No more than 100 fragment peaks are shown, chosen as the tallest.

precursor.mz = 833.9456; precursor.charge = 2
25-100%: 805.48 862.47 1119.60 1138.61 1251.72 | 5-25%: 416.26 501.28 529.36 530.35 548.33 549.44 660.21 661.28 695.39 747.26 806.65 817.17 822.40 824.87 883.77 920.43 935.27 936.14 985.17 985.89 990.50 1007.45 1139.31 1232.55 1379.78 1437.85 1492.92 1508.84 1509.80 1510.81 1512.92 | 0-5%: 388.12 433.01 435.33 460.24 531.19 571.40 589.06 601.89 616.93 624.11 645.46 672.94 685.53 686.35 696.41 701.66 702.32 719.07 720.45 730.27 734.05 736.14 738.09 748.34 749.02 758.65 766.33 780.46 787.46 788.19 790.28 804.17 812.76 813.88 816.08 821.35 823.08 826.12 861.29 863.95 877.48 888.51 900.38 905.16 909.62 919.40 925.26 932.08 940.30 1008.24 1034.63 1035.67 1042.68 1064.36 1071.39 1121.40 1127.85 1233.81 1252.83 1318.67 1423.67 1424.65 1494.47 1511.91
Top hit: [+229.1629]-WLMSDGAELFLR [99%]
Mods: a TMT 6/10/11-plex tag on the N-terminus
Calculated mass: 1665.8752 Da
Bond coverage: 10 of 11
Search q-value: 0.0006
Observed mass: 1665.877 Da
Order taken from the database: A7-E8
Assignments:
  805.48 y7+
  862.47 b5+
  1119.60 b8+
  1138.61 y10+
  1251.72 y11+
  416.26 b1+
  529.36 b2+
  548.33 y4+
  1007.45 y9+
  1232.55 b9+
  824.87 precursor-H2O++
  660.21 b3+
  747.26 b4+
  1492.92 b11+
  920.43 y8+
  1379.78 b10+
  806.65 y7+ iso1
  549.44 y4+ iso1
  501.28 a2+
  661.28 b3+ iso1
  787.46 y7-H2O+
  919.40 b6+
  435.33 y3+
  1252.83 y11+ iso1

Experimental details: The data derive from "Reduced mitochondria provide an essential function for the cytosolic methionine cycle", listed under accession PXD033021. The origin of the sample is Paratrimastix pyriformis. Conditions of this sample: material: cells; tmt channels: differential centrifugation subcellular fractions (LOPIT). For digestion, trypsin was used. Instrument: Orbitrap Fusion; fragmentation: CID. Fragment m/z values are accurate only to about 0.5.